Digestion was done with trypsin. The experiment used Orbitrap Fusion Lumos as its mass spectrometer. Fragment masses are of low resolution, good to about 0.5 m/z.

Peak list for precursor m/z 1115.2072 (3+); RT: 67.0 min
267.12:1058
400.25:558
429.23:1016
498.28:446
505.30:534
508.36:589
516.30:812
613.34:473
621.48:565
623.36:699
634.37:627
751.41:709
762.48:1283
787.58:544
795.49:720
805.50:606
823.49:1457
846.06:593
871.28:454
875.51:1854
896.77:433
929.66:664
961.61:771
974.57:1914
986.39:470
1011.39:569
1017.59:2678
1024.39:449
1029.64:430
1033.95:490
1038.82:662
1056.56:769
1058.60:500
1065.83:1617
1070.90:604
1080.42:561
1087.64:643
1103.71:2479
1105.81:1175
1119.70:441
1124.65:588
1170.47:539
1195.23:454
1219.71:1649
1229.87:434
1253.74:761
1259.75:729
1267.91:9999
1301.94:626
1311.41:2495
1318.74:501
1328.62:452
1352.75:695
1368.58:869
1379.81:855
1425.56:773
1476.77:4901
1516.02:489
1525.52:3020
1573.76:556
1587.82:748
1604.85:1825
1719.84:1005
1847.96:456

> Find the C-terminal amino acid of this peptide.
Arginine, written R.

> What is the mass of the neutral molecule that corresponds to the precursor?
The expression (m/z − 1.00728) × 3 evaluates to 3342.600 Da.

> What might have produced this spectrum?
MYPTDDSPPLPPGQKDQPLYEVIQEAMQR (high)

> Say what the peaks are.
- a_2+, 267.12
- y_4+, 505.30
- y_5+, 634.37
- y_6+, 762.48
- y_7+, 875.51
- y_8+, 974.57
- b_9-H2O+, 986.39
- y_18-H2O++, 1056.56
- y_18++, 1065.83
- y_9+, 1103.71
- y_22++, 1267.91
- y_23++, 1311.41
- b_13+, 1368.58
- y_11+, 1379.81
- y_12+, 1476.77
- y_27++, 1525.52
- y_13-NH3+, 1587.82
- y_13+, 1604.85
- y_14+, 1719.84
- y_15+, 1847.96

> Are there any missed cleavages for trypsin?
n = 1; after K15.

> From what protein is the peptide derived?
Glycogen debranching enzyme (AGL, A0A6J0UQ06), residues 1181 to 1209.

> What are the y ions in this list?
y4, y5, y6, y7, y8, y9, y11, y12, y13, y14, y15, y18, y22, y23 and y27.